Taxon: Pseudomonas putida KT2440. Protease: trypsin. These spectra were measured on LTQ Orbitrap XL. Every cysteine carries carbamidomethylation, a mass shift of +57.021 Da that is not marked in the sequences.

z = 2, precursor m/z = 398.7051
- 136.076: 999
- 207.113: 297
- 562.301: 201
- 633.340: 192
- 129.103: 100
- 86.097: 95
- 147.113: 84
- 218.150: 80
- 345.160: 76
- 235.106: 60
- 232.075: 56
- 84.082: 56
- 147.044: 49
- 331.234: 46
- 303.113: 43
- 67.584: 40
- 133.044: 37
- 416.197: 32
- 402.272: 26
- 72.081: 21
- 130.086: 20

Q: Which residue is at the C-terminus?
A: K, lysine.

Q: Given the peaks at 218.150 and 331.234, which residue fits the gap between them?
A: The match is leucine or isoleucine (L/I): gap 113.084, residue mass 113.084.

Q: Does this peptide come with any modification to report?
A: None to report.

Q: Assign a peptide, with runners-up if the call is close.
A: YACALAK (confidence 99%)

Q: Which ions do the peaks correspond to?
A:
- y1, 147.11
- y2, 218.15
- y3, 331.23
- y4, 402.27
- y5, 562.30
- y6, 633.34
- b2, 235.11
- y1-H2O, 129.10
- y1-NH3, 130.09
- a2, 207.11
- AC internal, 232.08
- ACA internal, 303.11
- CAL internal, 345.16
- ACAL internal, 416.20
- K-NH3 immonium, 84.08
- L/I immonium, 86.10
- C(cam) immonium, 133.04
- Y immonium, 136.08

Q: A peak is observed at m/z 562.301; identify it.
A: m/z 562.301, ion y5, the last 5 residues (CALAK), charge 1+.

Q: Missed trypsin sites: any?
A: Missed cleavages: none.

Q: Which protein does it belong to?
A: Cell division protein FtsA (ftsA, Q88N72), residues 261 to 267.